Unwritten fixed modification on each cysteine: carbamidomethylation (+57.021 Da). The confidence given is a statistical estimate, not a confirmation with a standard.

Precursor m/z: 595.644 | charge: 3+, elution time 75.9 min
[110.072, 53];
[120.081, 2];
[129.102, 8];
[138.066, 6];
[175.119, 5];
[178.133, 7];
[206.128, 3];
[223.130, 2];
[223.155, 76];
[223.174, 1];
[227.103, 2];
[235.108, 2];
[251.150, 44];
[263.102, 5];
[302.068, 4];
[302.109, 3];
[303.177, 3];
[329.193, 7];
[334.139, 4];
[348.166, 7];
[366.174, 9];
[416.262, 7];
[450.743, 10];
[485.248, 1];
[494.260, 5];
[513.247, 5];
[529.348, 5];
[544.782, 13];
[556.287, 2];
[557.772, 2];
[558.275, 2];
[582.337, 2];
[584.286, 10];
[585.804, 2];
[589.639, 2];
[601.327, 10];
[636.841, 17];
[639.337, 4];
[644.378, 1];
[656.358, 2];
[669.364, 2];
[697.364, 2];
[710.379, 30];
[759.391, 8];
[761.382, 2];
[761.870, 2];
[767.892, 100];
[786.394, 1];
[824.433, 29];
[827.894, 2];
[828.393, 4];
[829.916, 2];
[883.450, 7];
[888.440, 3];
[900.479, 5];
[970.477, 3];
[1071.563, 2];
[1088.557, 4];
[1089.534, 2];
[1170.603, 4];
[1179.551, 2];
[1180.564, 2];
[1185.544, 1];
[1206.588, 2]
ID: HIDFALTSPFGGGRPGR (confidence 0.99)
Modifications: none
Protein's organism: Arabidopsis thaliana
Precursor neutral mass: 1783.910 Da
Stretches of unproven order: P9-F10, G11-R14, P15-G16
Peak annotations: y_1 +R 175.119; y_3 +PG 329.193; y_7 656.358; y_9 +PF 900.479; y_9++ 450.743; y_10++ +S 494.260; y_11 +T 1088.557; y_11++ 544.782; y_12++ +L 601.327; y_13++ +A 636.841; y_14++ +F 710.379; y_15++ +D 767.892; y_16++ +I 824.433; b_2 +HI 251.150; b_3 +D 366.174; b_4 +F 513.247; b_5 +A 584.286; b_6 +L 697.364; y_7-NH3 639.337; y_8-NH3 786.394; y_9-NH3 883.450; y_10-NH3 970.477; y_10-H2O++ 485.248; b_3-H2O 348.166; b_10-H2O++ 556.287; a_2 223.155; prec-H2O+++ 589.639; internal-DF-CO 235.108; internal-DF 263.102; internal-DFA 334.139; H immonium 110.072; F immonium 120.081
Likely also present: IKGPWSPEEDDLLQR, 3+, precursor 594.97. Ions: y_2 303.177; y_3 416.262; y_4 529.348; b_5 582.337; y_7 888.440

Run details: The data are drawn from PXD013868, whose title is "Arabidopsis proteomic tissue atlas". The analysed material came from Arabidopsis thaliana. Sample details: strain: Columbia-0; genotype: wild type. The proteins had been digested by trypsin. Precursors were fragmented using HCD; instrument: Q Exactive HF.